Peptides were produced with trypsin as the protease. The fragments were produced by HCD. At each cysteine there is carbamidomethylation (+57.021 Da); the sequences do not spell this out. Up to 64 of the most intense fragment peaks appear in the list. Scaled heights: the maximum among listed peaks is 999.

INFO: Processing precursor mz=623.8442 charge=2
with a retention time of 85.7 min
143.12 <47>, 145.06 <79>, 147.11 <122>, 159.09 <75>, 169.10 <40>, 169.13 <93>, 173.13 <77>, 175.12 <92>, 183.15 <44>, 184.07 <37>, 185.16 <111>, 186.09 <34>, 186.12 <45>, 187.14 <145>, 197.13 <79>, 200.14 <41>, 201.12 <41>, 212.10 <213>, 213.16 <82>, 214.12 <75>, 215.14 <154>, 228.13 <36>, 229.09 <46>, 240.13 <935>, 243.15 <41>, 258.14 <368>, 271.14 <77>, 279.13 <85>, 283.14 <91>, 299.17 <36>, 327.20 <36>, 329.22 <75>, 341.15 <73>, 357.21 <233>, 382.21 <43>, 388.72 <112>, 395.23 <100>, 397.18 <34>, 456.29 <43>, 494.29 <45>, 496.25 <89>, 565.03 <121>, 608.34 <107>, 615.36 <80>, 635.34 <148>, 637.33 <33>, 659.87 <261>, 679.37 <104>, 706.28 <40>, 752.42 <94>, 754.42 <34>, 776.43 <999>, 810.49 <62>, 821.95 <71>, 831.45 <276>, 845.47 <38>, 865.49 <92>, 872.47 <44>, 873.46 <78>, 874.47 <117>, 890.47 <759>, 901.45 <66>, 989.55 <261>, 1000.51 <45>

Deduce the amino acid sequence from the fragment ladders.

From precursor m/z 623.8442 and charge 2+, the neutral mass comes to 1245.674 Da.

y ions in order from the C-terminus, measured from water plus a proton (19.018):
y1 147.11: +128.09 = K
y3 395.23: +248.12 = a gap that fits F + T (order open)
y4 494.29: +99.06 = V
y5 608.34: +114.05 = N
y6 679.37: +71.03 = A
y7 776.43: +97.06 = P
y8 890.47: +114.04 = N
y9 989.55: +99.08 = V
From the end of the y ladder to the whole peptide (MH+): 257.13 = a gap that fits A + W, or E + K, or R + T (order open)

The b series is read from the N-terminus and starts from a proton (1.007):
b? 145.06: +144.05 = a gap that fits G + S (order open)
b? 258.14: +113.08 = L/I
b? 357.21: +99.07 = V

Partial sequence: (144.05 Da)LVNPANV(248.12 Da)K. Mass does not tell L from I, so L stands for either.

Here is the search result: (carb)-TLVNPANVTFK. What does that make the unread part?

(carb)-T weighs 144.053, for the gap of 144.05.
TF weighs 248.116, for the gap of 248.12.
Total: 1245.672 Da calculated, 1245.674 Da from the precursor.

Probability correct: 99%
Peak annotations: 147.11: y1; 395.23: y3; 494.29: y4; 608.34: y5; 679.37: y6; 776.43: y7; 388.72: y7++; 890.47: y8; 989.55: y9; 145.06: b1; 258.14: b2; 357.21: b3; 872.47: y8-H2O; 240.13: b2-H2O; 329.22: a3; 169.10: int. PA; 173.13: int. VT-CO; 185.16: int. LV-CO; 186.09: int. AN; 186.12: int. VN-CO; 201.12: int. VT; 212.10: int. NP; 213.16: int. LV; 214.12: int. VN; 283.14: int. NPA; 327.20: int. LVN; 382.21: int. VNPA; 397.18: int. NPAN